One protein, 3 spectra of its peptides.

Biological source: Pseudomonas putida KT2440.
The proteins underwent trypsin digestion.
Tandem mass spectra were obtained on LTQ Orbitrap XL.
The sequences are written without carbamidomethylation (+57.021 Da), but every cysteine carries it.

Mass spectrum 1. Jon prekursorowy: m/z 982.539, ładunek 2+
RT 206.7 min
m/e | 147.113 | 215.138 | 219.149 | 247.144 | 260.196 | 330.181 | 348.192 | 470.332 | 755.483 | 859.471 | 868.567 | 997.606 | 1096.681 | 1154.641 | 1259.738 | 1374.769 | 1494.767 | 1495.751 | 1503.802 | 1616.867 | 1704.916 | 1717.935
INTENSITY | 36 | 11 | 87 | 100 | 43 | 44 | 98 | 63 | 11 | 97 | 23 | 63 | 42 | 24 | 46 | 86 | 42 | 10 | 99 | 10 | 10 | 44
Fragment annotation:
147.113  y1 +K
260.196  y2 +L
470.332  y4 +PL
755.483  y6 +RE
868.567  y7 +L
997.606  y8 +E
1096.681  y9 +V
1259.738  y10 +Y
1374.769  y11 +D
1503.802  y12 +E
1616.867  y13 +L
1717.935  y14 +T
859.471  y14++
247.144  b2 +FV
348.192  b3 +T
1494.767  b12
1704.916  b14 +PL
330.181  b3-H2O
219.149  a2
215.138  int. TL
Top candidate: FVTLEDYVELREPLLK (prob. 0.98)

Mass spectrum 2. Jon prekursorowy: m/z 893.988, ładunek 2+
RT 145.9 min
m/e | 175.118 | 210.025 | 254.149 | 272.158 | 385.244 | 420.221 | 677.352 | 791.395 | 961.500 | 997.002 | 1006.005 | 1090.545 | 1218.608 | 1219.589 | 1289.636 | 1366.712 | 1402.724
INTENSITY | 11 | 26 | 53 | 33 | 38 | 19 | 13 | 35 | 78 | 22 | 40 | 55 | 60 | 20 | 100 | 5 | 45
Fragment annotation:
175.118  y1 +R
420.221  y4 +SGT
677.352  y7 +GTV
791.395  y8 +N
961.500  y10 +GI
1090.545  y11 +E
1218.608  y12 +Q
1289.636  y13 +A
1402.724  y14 +L
272.158  b3 +GTL
385.244  b4 +L
254.149  b3-H2O
Top candidate: GTLLLAQEGINGTVSGTR (prob. 0.99)

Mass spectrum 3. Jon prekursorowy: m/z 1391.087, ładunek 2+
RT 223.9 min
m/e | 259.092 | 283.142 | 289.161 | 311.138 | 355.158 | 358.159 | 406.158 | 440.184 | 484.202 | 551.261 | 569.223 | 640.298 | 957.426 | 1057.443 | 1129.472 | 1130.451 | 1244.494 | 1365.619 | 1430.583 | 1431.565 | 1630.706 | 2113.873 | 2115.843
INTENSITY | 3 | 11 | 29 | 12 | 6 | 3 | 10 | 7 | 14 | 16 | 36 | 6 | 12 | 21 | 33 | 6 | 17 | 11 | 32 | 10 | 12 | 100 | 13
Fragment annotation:
289.161  y2 +NR
551.261  y4 +FD
957.426  y7 +CFV
1129.472  y9 +GD
1244.494  y10 +D
1430.583  y11 +W
1630.706  y13 +SL
2113.873  y17
1057.443  y17++
311.138  b2 +YF
440.184  b3 +E
569.223  b4 +E
283.142  a2
259.092  int. EE
355.158  int. PQE
358.159  int. EEV
406.158  int. FEE
484.202  int. PQEE
Top candidate: YFEEVPQEESLWDGDCFVFDNR (prob. 0.99)

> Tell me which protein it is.
tRNA uridine(34) hydroxylase (trhO, Q88M17).

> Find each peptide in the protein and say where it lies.
FVTLEDYVELREPLLK (13-28), GTLLLAQEGINGTVSGTR (37-54), YFEEVPQEESLWDGDCFVFDNR (209-230).

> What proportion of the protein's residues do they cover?
Of the 310 residues in the protein, the peptides cover 56, or 18%.